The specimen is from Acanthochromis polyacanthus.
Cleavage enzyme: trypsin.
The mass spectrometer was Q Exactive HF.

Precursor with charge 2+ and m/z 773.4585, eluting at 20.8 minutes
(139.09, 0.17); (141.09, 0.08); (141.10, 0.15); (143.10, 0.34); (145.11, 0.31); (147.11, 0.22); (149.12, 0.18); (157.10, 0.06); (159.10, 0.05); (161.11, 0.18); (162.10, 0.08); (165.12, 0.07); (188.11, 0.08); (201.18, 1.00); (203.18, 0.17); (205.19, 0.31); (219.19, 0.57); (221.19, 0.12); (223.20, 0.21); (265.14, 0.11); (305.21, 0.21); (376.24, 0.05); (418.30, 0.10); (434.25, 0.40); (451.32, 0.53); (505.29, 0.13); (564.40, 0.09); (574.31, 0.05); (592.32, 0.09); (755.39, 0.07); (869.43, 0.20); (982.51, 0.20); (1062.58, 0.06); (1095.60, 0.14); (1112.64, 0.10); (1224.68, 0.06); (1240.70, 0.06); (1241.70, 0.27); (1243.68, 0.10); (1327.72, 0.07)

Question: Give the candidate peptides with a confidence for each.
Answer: {"(itraq8)-EASYNLIK(itraq8)": "confident, 99%"}

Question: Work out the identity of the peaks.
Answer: 305.21 [intact tag]; 434.25 [b(1)]; 451.32 [y(1)]; 505.29 [b(2)]; 564.40 [y(2)]; 574.31 [b(3)-18]; 592.32 [b(3)]; 755.39 [b(4)]; 869.43 [b(5)]; 982.51 [b(6)]; 1095.60 [b(7)]